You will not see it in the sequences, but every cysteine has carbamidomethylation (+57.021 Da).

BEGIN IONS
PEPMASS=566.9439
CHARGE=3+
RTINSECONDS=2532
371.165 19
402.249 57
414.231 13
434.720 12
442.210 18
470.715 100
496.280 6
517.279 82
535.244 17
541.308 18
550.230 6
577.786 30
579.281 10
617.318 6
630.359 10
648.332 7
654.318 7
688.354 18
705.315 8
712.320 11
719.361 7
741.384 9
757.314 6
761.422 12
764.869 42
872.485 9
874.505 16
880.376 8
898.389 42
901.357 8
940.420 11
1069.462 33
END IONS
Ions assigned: 402.249 y4; 442.210 b4; 517.279 y5; 617.318 internal PCIVF; 630.359 y6; 688.354 b6; 741.384 y7-H2O; 880.376 y8-H2O; 898.389 y8; 940.420 b8; 1069.462 b9
Putative peptide: APCIVFIDEIDAVGR plus an aluminium ion in place of three protons (+23.958 Da), site not determined, probability 0.90
Precursor neutral mass: 1697.810 Da

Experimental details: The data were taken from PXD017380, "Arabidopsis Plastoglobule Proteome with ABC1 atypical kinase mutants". This one is from Arabidopsis thaliana. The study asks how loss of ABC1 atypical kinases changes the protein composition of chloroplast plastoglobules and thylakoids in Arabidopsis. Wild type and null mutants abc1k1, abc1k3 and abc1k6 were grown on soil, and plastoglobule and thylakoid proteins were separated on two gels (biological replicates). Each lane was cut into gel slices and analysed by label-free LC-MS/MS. The sample: strain: Col-0; time: 2.5 weeks growth; medium: soil, 16 hour photoperiod. Digested with trypsin. The peptides were measured on Q Exactive.